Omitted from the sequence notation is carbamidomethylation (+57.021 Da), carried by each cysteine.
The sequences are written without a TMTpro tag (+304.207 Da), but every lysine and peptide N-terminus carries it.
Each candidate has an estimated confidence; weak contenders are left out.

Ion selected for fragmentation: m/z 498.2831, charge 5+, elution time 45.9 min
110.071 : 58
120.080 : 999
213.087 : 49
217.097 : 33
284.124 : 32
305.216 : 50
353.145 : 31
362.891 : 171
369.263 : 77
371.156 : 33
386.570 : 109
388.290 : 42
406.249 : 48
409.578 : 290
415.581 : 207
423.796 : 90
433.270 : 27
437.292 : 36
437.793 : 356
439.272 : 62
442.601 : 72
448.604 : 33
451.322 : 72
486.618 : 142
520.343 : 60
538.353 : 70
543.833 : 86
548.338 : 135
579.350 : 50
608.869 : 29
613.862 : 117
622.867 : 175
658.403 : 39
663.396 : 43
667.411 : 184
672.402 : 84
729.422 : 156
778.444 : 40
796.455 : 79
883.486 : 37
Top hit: KHPDASVNFSEFS[Dehydrated]K
Probability: 0.80
Precursor neutral mass: 2486.379 Da
What each peak is:
120.080 immonium F
437.793 b2²⁺
415.581 b6³⁺
667.411 y3
622.867 b6²⁺
362.891 b4³⁺
729.422 b8²⁺
486.618 b8³⁺
613.862 b6-H2O²⁺
386.570 b5³⁺
543.833 b4²⁺
672.402 b7²⁺
796.455 y4
369.263 b1²⁺
451.322 y1
520.343 y2
110.071 immonium H
305.216 intact tag
579.350 b5²⁺
213.087 int PD
663.396 b7-H2O²⁺
778.444 y4-H2O
883.486 y5
371.156 int PDAS
217.097 int FS[Dehydrated]
448.604 b7³⁺
284.124 int PDA

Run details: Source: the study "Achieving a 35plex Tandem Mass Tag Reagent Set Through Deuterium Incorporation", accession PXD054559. The sample material stems from Homo sapiens. Proteins were cut into peptides with trypsin. Acquired with HCD fragmentation.